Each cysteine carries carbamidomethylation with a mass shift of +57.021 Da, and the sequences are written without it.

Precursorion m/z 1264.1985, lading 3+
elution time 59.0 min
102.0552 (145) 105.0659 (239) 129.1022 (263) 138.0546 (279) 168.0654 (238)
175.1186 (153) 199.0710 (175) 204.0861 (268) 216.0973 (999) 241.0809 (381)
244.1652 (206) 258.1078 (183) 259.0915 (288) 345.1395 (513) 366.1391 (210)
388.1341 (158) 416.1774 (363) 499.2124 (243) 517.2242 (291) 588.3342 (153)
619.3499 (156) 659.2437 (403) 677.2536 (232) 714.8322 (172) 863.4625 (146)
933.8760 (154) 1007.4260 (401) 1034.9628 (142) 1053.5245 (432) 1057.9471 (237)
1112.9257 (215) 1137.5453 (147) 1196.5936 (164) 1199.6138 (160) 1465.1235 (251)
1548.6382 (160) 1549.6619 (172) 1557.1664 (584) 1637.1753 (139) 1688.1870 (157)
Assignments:
244.17 y2 +PK
588.33 y5 +SEK
863.46 y7 +FQ
1196.59 y10 +FGE
1007.43 y17²⁺
1057.95 y18²⁺ +T
1465.12 y27²⁺
1557.17 y29²⁺ +PS
1637.18 y30²⁺ +C
216.10 b2 +SQ
345.14 b3 +E
416.18 b4 +A
517.22 b5 +T
677.25 b6 +C
129.10 y1-H2O
1548.64 y29-NH3²⁺
199.07 b2-NH3
499.21 b5-H2O
659.24 b6-H2O
258.11 internal QE
102.06 immonium E
Suggested sequence: SQEATCPSPASSGASQETPNECSDDFGEFQSEKPK as its M+1 isotope
Probability: 90%
Matched intensity: 60%; Cleavages seen: 12 of 34; Observed mass: 3789.574 Da (M+1 peak); Residues whose order the peaks leave open: S1-Q2, P7-S8, P9-E17, P19-D25, F26-E28, F29-Q30, S31-K33, P34-K35

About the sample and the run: Taxonomy: Homo sapiens. The sample: method: strong cation exchange fractionation; extract: strong cation exchange peptide fraction; fraction: SCX fraction 3. Digestion was done with trypsin. The method of fragmentation was HCD.